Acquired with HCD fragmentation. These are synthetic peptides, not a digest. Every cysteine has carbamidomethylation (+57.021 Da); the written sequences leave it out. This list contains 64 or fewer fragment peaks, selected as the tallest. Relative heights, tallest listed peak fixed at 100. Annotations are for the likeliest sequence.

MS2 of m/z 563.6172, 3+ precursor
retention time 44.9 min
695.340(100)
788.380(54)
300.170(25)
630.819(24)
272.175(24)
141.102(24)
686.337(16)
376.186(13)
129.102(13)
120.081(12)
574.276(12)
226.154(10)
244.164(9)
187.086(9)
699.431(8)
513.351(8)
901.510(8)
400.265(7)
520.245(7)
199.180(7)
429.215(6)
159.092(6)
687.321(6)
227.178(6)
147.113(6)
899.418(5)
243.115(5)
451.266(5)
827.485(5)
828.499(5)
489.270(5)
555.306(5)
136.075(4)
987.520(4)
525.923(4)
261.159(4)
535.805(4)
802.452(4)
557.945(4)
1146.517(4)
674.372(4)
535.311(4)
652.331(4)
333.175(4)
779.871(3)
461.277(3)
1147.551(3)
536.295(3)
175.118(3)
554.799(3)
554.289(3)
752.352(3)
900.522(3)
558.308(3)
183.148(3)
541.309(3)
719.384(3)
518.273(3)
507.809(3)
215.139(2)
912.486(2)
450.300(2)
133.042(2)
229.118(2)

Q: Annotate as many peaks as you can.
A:
- 147.113: y1
- 244.164: y2
- 400.265: y3
- 513.351: y4
- 699.431: y5
- 827.485: y6
- 987.520: y7
- 1147.551: y8
- 574.276: y8++
- 630.819: y9++
- 695.340: y10++
- 788.380: y11++
- 525.923: y11+++
- 300.170: b2
- 429.215: b3
- 129.102: y1-H2O
- 226.154: y2-H2O
- 686.337: y10-H2O++
- 779.871: y11-NH3++
- 272.175: a2
- 557.945: precursor-NH3+++
- 133.042: immonium C(cam)
- 159.092: immonium W

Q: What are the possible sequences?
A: LWELCCQWLRPK (99%)